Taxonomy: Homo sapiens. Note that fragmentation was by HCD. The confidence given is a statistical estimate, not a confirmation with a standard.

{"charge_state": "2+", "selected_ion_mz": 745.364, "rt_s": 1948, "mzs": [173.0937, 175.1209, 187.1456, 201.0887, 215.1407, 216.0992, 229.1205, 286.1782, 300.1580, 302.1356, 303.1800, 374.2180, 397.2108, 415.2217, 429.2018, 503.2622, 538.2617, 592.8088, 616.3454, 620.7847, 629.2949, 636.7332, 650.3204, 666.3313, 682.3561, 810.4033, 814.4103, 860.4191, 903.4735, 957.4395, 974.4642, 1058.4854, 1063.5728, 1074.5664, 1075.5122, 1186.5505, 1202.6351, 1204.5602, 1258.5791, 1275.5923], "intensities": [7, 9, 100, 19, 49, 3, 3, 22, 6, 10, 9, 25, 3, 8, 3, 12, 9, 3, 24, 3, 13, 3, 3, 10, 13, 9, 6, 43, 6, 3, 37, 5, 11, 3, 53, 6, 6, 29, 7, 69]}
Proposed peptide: TIAETNN[+0.9840]ELEAQR - 99%
PTMs: deamidation on N7; Formula: C60H100N18O26; Bond coverage: 10 of 12; Protein's organism: Homo sapiens; Measured neutral mass: 1488.713 Da
Peaks accounted for: 173.09 [int. AE-CO] | 175.12 [y1] | 187.15 [a2] | 201.09 [int. AE] | 215.14 [b2] | 216.10 [int. TN] | 286.18 [b3] | 302.14 [int. AET] | 303.18 [y2] | 374.22 [y3] | 397.21 [b4-H2O] | 415.22 [b4] | 503.26 [y4] | 538.26 [y9++] | 616.35 [y5] | 629.29 [y11-H2O++] | 860.42 [y7] | 957.44 [y8-NH3] | 974.46 [y8] | 1058.49 [y9-NH3] | 1075.51 [y9] | 1186.55 [y10-H2O] | 1204.56 [y10] | 1258.58 [y11-NH3] | 1275.59 [y11]